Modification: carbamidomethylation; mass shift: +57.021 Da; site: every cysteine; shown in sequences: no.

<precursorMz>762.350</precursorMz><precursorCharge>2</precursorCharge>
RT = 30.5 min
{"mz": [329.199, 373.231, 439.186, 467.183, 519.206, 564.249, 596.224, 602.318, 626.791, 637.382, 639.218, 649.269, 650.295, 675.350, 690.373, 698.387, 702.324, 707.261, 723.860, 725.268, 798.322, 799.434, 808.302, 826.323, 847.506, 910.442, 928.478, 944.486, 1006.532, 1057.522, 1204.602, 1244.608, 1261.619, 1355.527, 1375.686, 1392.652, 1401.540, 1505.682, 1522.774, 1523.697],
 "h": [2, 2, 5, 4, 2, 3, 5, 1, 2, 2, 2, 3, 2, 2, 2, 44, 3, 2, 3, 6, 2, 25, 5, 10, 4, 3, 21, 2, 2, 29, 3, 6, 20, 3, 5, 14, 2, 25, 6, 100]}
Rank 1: MMGFEETPLDTPR
Probability correct: 0.99
Close rivals: none close
Mods: none
Elemental formula: C65H102N16O22S2
Calculated mass: 1522.6796 Da
Share of listed intensity explained: 77%
Bonds covered: 7 of 12
Observed mass: 1522.685 Da
Assigned peaks: 698.39 y_6, 799.43 y_7, 928.48 y_8, 1057.52 y_9, 1204.60 y_10, 1261.62 y_11, 1392.65 y_12, 467.18 b_4, 596.22 b_5, 725.27 b_6, 826.32 b_7, 707.26 b_6-H2O, 808.30 b_7-H2O, 439.19 a_4, 798.32 a_7, 1523.70 prec

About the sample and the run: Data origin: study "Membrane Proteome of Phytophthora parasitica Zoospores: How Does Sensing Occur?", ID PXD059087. Species of origin: Phytophthora nicotianae. Flagella and cell bodies separated, membrane proteins enriched (Mem-PER kit), SDS-PAGE gel bands trypsin-digested, C18 desalted; nanoElute C18 Aurora column, timsTOF Pro, positive DDA-PASEF, PEAKS label-free quantification. Sample conditions: material: zoospore flagella membrane fraction; time: zoospore stage; medium: V8 liquid medium, then 2% water agar for 7 days, zoospores released in water; extract: membrane-enriched (Mem-PER), SDS-PAGE gel band in-gel tryptic digest. The enzyme used for digestion was trypsin. The spectra were recorded on timsTOF Pro.